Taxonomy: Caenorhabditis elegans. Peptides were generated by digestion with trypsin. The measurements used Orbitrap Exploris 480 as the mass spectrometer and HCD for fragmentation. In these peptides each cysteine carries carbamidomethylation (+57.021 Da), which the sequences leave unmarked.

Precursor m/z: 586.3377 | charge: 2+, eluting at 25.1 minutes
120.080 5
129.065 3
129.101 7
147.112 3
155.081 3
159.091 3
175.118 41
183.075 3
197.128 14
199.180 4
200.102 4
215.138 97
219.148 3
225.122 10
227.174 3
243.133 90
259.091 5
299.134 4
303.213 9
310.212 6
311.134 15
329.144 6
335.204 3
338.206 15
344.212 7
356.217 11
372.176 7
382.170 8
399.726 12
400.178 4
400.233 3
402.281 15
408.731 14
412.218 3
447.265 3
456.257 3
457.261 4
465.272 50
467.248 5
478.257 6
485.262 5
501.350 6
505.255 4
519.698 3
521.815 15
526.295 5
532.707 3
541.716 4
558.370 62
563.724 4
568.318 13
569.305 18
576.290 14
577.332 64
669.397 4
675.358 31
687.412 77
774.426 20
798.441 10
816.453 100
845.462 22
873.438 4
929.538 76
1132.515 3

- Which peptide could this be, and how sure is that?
  ELLEEGVVKR
Estimated probability: 0.99
Lower-ranked matches: none

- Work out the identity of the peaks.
  175.12 → y1
199.18 → LL-CO internal
215.14 → a2
225.12 → b2-H2O
227.17 → LL internal
243.13 → b2
259.09 → EE internal
303.21 → y2
335.20 → y6-H2O^2
338.21 → b3-H2O
344.21 → y6^2
356.22 → b3
372.18 → LEE internal
399.73 → y7-H2O^2
402.28 → y3
408.73 → y7^2
457.26 → a4
465.27 → y8^2
467.25 → b4-H2O
485.26 → b4
501.35 → y4
521.82 → y9^2
558.37 → y5
577.33 → prec-H2O^2
669.40 → y6-H2O
687.41 → y6
798.44 → y7-H2O
816.45 → y7
929.54 → y8